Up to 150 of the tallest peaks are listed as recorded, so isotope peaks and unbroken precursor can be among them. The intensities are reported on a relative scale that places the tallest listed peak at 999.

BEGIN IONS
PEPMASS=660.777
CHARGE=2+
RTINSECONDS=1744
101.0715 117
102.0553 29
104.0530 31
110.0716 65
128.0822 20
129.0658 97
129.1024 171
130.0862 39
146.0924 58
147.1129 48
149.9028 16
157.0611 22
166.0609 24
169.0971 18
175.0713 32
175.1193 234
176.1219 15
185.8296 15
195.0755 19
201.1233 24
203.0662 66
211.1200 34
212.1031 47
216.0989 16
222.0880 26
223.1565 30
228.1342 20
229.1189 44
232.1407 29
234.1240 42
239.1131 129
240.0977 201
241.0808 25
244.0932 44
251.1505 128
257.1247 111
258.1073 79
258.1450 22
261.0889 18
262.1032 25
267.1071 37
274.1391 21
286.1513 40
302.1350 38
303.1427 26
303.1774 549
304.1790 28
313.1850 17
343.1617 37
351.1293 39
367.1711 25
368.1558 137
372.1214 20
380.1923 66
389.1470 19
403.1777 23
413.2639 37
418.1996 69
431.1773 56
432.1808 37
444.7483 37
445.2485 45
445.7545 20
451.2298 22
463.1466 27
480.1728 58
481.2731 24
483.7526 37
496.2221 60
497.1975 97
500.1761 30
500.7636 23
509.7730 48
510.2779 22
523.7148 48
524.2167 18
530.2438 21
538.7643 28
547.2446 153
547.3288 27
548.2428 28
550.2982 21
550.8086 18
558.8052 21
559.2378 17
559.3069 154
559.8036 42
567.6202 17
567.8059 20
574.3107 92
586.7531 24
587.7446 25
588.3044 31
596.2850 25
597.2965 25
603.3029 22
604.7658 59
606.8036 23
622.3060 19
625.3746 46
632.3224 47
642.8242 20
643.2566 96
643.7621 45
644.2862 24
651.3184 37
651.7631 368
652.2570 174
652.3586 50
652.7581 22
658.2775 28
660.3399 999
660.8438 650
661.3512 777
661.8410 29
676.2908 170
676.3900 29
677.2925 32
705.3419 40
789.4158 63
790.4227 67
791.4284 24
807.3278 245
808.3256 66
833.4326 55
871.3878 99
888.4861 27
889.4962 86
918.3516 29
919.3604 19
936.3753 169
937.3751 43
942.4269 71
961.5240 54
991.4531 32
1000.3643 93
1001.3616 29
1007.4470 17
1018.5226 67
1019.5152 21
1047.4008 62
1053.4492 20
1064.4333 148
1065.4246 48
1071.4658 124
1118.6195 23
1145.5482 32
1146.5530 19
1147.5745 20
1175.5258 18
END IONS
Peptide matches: {"QQQEMEEDQR": "99%"}
Elemental formula: C50H81N17O23S | Backbone bonds with an ion: 7 of 9
Peaks accounted for: 101.0715: a1, 102.0553: immonium E, 104.0530: immonium M, 175.1193: y1, 176.1219: y1 M+1, 216.0989: int. DQ-CO, 239.1131: b2-H2O, 240.0977: b2-NH3, 244.0932: int. DQ, 257.1247: b2, 258.1073: int. QE, 261.0889: int. EM, 286.1513: y2-NH3, 303.1774: y2, 304.1790: y2 M+1, 367.1711: b3-H2O, 368.1558: b3-NH3, 389.1470: int. QEM, 497.1975: b4-NH3, 523.7148: y8-H2O++, 524.2167: y8-H2O++ M+1, 547.2446: y4, 548.2428: y4 M+1, 587.7446: y9-H2O++, 658.2775: y5-H2O, 676.2908: y5, 677.2925: y5 M+1, 807.3278: y6, 808.3256: y6 M+1, 936.3753: y7, 937.3751: y7 M+1, 1000.3643: b8-H2O, 1001.3616: b8-H2O M+1, 1047.4008: y8-NH3, 1064.4333: y8

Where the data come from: Organisms in this study: Homo sapiens and Mus musculus. Peptides were produced with trypsin as the protease. Instrument used: Q Exactive.